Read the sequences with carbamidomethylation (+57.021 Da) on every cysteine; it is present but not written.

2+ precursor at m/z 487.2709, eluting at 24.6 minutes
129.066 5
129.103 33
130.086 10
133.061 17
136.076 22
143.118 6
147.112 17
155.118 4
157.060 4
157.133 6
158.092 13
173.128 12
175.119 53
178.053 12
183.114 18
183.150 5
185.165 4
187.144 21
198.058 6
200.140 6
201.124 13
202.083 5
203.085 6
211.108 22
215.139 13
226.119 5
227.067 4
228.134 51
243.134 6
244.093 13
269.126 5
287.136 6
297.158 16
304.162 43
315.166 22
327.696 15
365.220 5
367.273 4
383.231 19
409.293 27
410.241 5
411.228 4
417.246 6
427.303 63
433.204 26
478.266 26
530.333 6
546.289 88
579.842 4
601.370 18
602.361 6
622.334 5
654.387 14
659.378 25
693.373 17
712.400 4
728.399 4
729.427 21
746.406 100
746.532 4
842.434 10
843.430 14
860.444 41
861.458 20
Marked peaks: 175.119 y1 +R, 304.162 y2 +E, 433.204 y3 +E, 546.289 y4 +I, 659.378 y5 +I, 746.406 y6 +S, 860.444 y7 +N, 228.134 b2 +IN, 315.166 b3 +S, 158.092 y1-NH3, 287.136 y2-NH3, 728.399 y6-H2O, 842.434 y7-H2O, 211.108 b2-NH3, 297.158 b3-H2O, 410.241 b4-H2O, 411.228 b4-NH3, 200.140 a2, 478.266 parent-H2O 2+, 173.128 int. SI-CO, 183.114 int. SI-H2O, 201.124 int. SI, 202.083 int. NS, 215.139 int. IE-CO, 243.134 int. IE
Proposed sequence: INSIIEER, 0.99
Modified residues: none | Chemical formula: C41H72N12O15 | Monoisotopic mass: 972.5240 Da | Precursor mass error: +3.3 ppm | Intensity explained: 57% | Bonds covered: 7 of 7 | Observed mass: 972.527 Da

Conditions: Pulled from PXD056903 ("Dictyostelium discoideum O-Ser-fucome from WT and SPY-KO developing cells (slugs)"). organism=Dictyostelium discoideum. Protease used: trypsin. Spectra were acquired by HCD fragmentation; the instrument was Q Exactive Plus.